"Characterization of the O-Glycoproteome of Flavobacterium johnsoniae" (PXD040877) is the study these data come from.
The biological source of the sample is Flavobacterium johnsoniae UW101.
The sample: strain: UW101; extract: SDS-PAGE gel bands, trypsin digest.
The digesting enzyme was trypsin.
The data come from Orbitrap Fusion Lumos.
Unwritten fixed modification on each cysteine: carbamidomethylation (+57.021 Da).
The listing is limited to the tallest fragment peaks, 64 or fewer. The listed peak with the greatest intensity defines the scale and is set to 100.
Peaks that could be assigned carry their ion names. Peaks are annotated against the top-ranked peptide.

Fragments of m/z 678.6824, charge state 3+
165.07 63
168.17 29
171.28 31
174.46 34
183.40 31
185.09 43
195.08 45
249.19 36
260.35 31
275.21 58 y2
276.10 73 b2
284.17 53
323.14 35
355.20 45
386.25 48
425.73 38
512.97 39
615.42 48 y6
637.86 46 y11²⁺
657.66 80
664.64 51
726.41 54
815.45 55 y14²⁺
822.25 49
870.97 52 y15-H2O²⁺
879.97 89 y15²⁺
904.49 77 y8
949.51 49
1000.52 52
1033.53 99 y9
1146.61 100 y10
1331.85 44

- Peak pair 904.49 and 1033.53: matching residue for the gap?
  Observed 129.04, residue mass 129.04, matched to glutamate (E).

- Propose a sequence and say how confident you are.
  M(+15.99)QENQIKLEECGALVKK, 0.99